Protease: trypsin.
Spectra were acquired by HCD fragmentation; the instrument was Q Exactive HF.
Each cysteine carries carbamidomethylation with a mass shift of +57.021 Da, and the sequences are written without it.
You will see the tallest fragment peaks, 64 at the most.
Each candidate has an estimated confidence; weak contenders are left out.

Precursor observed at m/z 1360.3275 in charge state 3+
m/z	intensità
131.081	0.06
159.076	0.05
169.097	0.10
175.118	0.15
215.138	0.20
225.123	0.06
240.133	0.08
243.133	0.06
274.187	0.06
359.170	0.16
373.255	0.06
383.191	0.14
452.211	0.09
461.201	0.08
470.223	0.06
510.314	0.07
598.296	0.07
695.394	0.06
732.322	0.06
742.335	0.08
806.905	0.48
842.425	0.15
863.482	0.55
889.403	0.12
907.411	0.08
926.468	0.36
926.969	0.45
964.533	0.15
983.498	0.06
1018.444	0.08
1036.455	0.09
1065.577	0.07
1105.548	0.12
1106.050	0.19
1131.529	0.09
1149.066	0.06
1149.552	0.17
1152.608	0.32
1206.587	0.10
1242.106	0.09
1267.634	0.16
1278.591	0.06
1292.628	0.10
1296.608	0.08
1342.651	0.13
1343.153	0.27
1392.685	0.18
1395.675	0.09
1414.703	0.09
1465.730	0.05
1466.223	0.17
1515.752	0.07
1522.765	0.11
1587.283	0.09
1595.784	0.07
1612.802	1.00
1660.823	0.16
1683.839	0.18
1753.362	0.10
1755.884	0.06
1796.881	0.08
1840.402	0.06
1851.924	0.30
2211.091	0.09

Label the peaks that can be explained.
131.081 int(GT-28), 159.076 int(GT), 169.097 int(PA), 175.118 y1, 215.138 a2, 225.123 b2-18, 240.133 int(PAA), 243.133 b2, 274.187 y2, 359.170 int(PFN), 373.255 y3, 383.191 b4-18, 461.201 int(PTFD), 470.223 b5-18, 510.314 y4, 598.296 int(PFNPAA), 695.394 y6, 742.335 b8-18, 806.905 y15(2+), 842.425 y16(2+), 863.482 y8, 889.403 b9-18, 907.411 b9, 926.468 y18(2+), 926.969 y18(2+)+i, 964.533 y9, 983.498 y19(2+), 1018.444 b10-18, 1036.455 b10, 1065.577 y10, 1105.548 y21(2+), 1106.050 y21(2+)+i, 1131.529 b11-18, 1149.066 y22(2+), 1152.608 y11, 1267.634 y12, 1278.591 b12-18, 1296.608 b12, 1342.651 y26(2+), 1343.153 y26(2+)+i, 1395.675 b13, 1414.703 y13, 1465.730 y28(2+), 1466.223 y28(2+)+i, 1515.752 y14, 1595.784 y15-17, 1612.802 y15, 1683.839 y16, 1851.924 y18

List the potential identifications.
EIGTSSGQFELFVTTANSPFNPAAPTFDSTTPANAHVVR
Certainty: confident, 99%
Other contenders: n/a

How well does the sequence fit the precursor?
Using the theoretical m/z of 1360.3309, one obtains an error of -2.5 ppm.

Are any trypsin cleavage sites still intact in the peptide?
Zero.